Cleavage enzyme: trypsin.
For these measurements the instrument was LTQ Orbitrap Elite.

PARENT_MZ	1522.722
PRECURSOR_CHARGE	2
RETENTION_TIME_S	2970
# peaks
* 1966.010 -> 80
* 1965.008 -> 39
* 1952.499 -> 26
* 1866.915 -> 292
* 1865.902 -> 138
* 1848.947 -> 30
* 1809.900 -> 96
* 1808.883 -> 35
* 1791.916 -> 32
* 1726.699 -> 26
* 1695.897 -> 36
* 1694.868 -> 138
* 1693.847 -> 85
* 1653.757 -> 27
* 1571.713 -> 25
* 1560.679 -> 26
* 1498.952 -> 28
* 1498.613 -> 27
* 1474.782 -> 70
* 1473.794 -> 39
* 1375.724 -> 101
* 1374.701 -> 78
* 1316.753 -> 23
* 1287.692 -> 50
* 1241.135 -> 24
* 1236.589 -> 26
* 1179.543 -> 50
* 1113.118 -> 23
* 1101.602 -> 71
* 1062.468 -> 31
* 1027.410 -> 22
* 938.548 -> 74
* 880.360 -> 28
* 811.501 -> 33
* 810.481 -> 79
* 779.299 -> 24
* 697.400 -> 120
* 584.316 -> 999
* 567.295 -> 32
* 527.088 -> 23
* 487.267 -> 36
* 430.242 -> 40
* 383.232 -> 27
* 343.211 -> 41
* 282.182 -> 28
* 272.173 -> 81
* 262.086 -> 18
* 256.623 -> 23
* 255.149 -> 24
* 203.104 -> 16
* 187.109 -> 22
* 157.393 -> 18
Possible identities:
#1 VSITC[+57.0215]SGSSSNVGN[+0.9840]GYVSWYQLIPGSAPR, 0.80
#2 other, 0.20
Observed mass: 3043.429 Da
Peak labels: [(272.173, "y(2)"), (343.211, "y(3)"), (430.242, "y(4)"), (487.267, "y(5)"), (584.316, "y(6)"), (697.400, "y(7)"), (810.481, "y(8)"), (938.548, "y(9)"), (1101.602, "y(10)"), (1287.692, "y(11)"), (1374.701, "y(12)"), (1473.794, "y(13)"), (1693.847, "y(15)"), (1808.883, "y(16)"), (1865.902, "y(17)"), (1965.008, "y(18)"), (187.109, "b(2)"), (1179.543, "b(12)"), (255.149, "y(2)-NH3"), (567.295, "y(6)-NH3"), (282.182, "b(3)-H2O"), (383.232, "b(4)-H2O"), (1062.468, "b(11)-H2O"), (262.086, "int. TC[+57.0215]"), (1866.915, "y(17)+i"), (1966.010, "y(18)+i")]